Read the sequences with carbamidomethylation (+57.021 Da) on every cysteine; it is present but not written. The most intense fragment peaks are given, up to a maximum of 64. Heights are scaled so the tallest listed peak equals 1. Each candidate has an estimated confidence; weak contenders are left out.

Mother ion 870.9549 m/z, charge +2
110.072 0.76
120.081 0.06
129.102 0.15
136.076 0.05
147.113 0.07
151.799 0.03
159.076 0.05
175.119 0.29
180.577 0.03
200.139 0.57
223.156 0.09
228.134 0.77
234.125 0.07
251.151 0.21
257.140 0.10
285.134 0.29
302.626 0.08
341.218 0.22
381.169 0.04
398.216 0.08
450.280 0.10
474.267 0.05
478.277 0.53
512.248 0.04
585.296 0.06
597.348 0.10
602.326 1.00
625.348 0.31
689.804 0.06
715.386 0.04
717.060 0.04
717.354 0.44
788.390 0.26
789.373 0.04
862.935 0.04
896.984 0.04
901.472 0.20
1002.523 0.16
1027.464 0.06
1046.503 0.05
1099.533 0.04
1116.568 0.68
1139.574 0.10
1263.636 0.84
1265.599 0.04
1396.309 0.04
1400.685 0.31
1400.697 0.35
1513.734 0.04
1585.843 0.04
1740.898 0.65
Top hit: NIIHFNTLAN[Deamidated]QAVER, probability 0.99
Formula: C76H121N23O24 | Theoretical neutral mass: 1739.8955 Da | Intensity explained: 86% | Cleavages seen: 11 of 14 | Neutral mass: 1739.895 Da
Marked peaks:
110.072 0.76 [imm. H]
120.081 0.06 [imm. F]
129.102 0.15 [?]
136.076 0.05 [?]
147.113 0.07 [?]
151.799 0.03 [?]
159.076 0.05 [?]
175.119 0.29 [y_1]
180.577 0.03 [?]
200.139 0.57 [a_2]
223.156 0.09 [IH-CO internal]
228.134 0.77 [b_2]
234.125 0.07 [?]
251.151 0.21 [IH internal]
257.140 0.10 [HF-CO internal]
285.134 0.29 [HF internal]
302.626 0.08 [?]
341.218 0.22 [b_3]
381.169 0.04 [?]
398.216 0.08 [IHF internal]
450.280 0.10 [a_4]
474.267 0.05 [y_4]
478.277 0.53 [b_4]
512.248 0.04 [?]
585.296 0.06 [y_5-NH3]
597.348 0.10 [a_5]
602.326 1.00 [y_5]
625.348 0.31 [b_5]
689.804 0.06 [?]
715.386 0.04 [?]
717.060 0.04 [?]
717.354 0.44 [y_6]
788.390 0.26 [y_7]
789.373 0.04 [?]
862.935 0.04 [?]
896.984 0.04 [?]
901.472 0.20 [y_8]
1002.523 0.16 [y_9]
1027.464 0.06 [?]
1046.503 0.05 [?]
1099.533 0.04 [y_10-NH3]
1116.568 0.68 [y_10]
1139.574 0.10 [?]
1263.636 0.84 [y_11]
1265.599 0.04 [?]
1396.309 0.04 [?]
1400.685 0.31 [?]
1400.697 0.35 [y_12]
1513.734 0.04 [?]
1585.843 0.04 [?]
1740.898 0.65 [precursor]

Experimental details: The biological source of the sample is Brachypodium distachyon. Sample details: material: leaf; health: healthy; extract: co-immunoprecipitation eluate, in-gel trypsin digest. Protein cleavage by trypsin. The peptides were measured on Q Exactive HF. Fragment peaks have been charge-reduced to 1+ wherever their charge could be determined.